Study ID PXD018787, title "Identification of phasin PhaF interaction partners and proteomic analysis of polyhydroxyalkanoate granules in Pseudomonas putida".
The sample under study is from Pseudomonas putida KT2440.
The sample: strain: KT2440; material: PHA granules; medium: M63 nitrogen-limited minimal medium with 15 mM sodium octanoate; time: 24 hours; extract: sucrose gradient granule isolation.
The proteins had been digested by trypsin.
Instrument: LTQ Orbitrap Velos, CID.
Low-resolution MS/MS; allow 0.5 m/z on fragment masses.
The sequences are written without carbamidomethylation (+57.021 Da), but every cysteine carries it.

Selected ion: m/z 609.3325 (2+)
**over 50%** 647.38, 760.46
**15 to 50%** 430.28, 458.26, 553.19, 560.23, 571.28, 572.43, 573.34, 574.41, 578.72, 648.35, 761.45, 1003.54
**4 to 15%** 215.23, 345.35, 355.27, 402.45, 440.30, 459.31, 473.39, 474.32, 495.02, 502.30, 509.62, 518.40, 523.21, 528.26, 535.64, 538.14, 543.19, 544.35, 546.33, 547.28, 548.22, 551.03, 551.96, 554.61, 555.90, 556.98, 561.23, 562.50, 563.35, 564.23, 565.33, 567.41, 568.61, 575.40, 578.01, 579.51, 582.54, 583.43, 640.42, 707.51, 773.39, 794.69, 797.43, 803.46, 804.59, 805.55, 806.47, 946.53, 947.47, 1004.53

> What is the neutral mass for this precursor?
Applying (m/z − 1.00728) × 2 yields 1216.650 Da.

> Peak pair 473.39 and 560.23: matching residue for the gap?
The match is serine (S): gap 86.84, residue mass 87.03.

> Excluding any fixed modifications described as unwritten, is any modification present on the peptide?
No reportable modification.

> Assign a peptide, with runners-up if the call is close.
ITGWISSAQVR, 99%

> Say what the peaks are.
473.39: y4
560.23: y5
647.38: y6
760.46: y7
946.53: y8
1003.54: y9
502.30: y9(2+)
215.23: b2
458.26: b4
571.28: b5
440.30: b4-18
640.42: b6-18
430.28: a4
553.19: y10(2+) or b5-18
459.31: b4 isotope
561.23: y5 isotope
648.35: y6 isotope
761.45: y7 isotope
1004.53: y9 isotope

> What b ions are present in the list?
b2, b4 and b5.

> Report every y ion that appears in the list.
y4, y5, y6, y7, y8 and y9.

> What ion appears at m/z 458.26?
Ion b4 is the peak at m/z 458.26: the first 4 residues (ITGW), charge 1+.

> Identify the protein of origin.
Glycosyl transferase, group 1 family protein (PP_3139, Q88I62), residues 282 to 292.